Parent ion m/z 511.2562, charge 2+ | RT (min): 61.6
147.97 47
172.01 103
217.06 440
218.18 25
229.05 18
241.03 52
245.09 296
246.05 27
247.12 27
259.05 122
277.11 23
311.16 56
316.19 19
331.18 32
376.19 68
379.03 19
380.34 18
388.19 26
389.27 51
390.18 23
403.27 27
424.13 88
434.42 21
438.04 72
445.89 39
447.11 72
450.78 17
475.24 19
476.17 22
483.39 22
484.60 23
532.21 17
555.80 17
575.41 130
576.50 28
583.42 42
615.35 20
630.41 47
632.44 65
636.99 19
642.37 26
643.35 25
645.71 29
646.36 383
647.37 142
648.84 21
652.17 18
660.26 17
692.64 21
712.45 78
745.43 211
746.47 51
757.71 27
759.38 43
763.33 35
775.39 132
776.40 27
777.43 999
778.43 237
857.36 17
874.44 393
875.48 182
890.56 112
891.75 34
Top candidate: MLMAKAVEE
Confidence in the match: 99%
Other possibilities: none found
Share of listed intensity explained: 71%; Bonds covered: 5 of 8; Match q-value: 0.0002; From protein: Probable T-complex protein 1 subunit beta (cct2, Q10147); Location: 411-419
Annotated peaks: 147.97 y1, 277.11 y2, 646.36 y6, 777.43 y7, 389.27 y7(2+), 890.56 y8, 445.89 y8(2+), 245.09 b2, 745.43 b7, 874.44 b8, 259.05 y2-H2O, 759.38 y7-H2O, 217.06 a2, 575.41 y5 or b5, 647.37 y6+i, 746.47 b7+i, 778.43 y7+i, 875.48 b8+i, 891.75 y8+i

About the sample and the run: In terms of species, the sample is from Schizosaccharomyces pombe OY26. Digest: Glu-C. Note that the data were acquired on LTQ Orbitrap Elite with CID fragmentation. Fragments were measured at unit resolution, so match them within 0.5 m/z.